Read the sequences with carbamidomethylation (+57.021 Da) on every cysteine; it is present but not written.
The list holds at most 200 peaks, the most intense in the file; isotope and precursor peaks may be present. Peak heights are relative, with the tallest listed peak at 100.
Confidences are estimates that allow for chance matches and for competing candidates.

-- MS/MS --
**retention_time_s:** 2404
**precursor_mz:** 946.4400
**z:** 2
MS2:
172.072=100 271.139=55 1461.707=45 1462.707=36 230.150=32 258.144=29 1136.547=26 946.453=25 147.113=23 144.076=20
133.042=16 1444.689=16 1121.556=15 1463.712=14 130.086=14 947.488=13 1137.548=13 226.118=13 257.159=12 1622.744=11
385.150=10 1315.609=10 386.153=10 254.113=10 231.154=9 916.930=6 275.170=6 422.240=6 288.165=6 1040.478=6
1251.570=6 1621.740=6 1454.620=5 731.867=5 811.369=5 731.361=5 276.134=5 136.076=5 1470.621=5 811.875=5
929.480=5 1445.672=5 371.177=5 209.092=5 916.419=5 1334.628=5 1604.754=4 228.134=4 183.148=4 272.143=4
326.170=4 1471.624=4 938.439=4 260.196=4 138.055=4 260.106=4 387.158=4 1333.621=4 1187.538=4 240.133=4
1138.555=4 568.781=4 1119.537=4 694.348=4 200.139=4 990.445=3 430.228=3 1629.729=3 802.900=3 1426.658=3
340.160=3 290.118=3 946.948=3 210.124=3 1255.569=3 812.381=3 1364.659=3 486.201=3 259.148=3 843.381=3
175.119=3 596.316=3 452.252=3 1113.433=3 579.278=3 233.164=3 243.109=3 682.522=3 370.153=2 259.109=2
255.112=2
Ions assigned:
m/z 147.113: y1 +K
m/z 275.170: y2 +Q
m/z 422.240: y3 +F
m/z 1136.547: y8
m/z 568.781: y8++
m/z 1251.570: y9 +D
m/z 1364.659: y10 +L
m/z 1461.707: y11 +P
m/z 731.361: y11++
m/z 1621.740: y12 +C
m/z 811.369: y12++
m/z 172.072: b1 +(carb)-Q
m/z 271.139: b2 +V
m/z 130.086: y1-NH3
m/z 257.159: y2-H2O
m/z 258.144: y2-NH3
m/z 1444.689: y11-NH3
m/z 254.113: b2-NH3
m/z 144.076: a1
m/z 260.106: int. VC
m/z 276.134: int. FQ
m/z 326.170: int. PLD
m/z 371.177: int. CPL
m/z 486.201: int. CPLD
m/z 596.316: int. PLDNR
m/z 133.042: imm(C(cam))
m/z 259.148: y2-NH3 13C
m/z 272.143: b2 13C
m/z 731.867: y11++ 13C
m/z 811.875: y12++ 13C
m/z 812.381: y12++ 13C2
m/z 1137.548: y8 13C
m/z 1138.555: y8 13C2
m/z 1462.707: y11 13C
m/z 1463.712: y11 13C2
Ranked matches:
1) (carb)-QVCPLDNREWEFQK | confident, 99%
Chemical formula: C82H122N24O26S
Theoretical neutral mass: 1890.8683 Da
Cleavages seen: 9 of 13
Protein: E3 ubiquitin-protein ligase RBX1 (RBX1, P62877)
Location: 92-105
Taxon: Homo sapiens
Residues whose order the peaks leave open: N7-E11

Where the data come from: Sample origin: Homo sapiens. Sample details: material: lung tissue; clinical group: lung squamous cell carcinoma tumor; method: label-free LC-MS/MS, Q Exactive, basic reversed-phase fractionation; fraction: bRPLC fraction 01. Protein cleavage by trypsin. Fragmentation was carried out by HCD.